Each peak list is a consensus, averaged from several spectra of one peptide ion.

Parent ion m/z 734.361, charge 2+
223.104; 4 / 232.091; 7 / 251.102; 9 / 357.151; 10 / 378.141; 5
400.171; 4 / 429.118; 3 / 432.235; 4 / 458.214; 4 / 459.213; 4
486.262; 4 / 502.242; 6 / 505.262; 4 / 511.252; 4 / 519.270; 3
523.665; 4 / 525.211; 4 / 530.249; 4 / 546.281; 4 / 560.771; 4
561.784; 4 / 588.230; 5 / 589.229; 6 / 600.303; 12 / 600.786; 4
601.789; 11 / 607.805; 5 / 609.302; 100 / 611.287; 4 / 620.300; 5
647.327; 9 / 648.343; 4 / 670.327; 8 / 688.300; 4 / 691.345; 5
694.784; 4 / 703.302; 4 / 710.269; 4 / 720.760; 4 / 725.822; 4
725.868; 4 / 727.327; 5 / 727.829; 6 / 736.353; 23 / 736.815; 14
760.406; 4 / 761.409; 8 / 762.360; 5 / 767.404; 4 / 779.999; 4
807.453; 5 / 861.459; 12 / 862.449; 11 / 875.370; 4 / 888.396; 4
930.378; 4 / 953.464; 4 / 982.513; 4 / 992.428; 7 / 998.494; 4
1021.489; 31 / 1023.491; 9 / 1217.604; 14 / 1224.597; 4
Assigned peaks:
432.235: y4
546.281: y5
647.327: y6
760.406: y7
861.459: y8
1021.489: y9
511.252: y9(2+)
560.771: y10(2+)
1217.604: y11
609.302: y11(2+)
251.102: b2
502.242: y9-18(2+)
600.303: y11-18(2+)
600.786: y11-17(2+)
589.229: b5-18
223.104: a2
725.822: p-17(2+)
357.151: int. PVC[Carbamidomethyl]
400.171: int. NTPS
862.449: y8 M+1
First choice: SYPVC[Carbamidomethyl]TITNTPSK
Match probability: 0.99
Other possibilities: none in contention
Mods: carbamidomethylation on C5; Molecular formula: C63H102N16O22S; Bonds covered: 8 of 12; Stretches of unproven order: S1-Y2, T10-K13

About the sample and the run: Sample origin: Zea mays. Fragmentation was carried out by CID.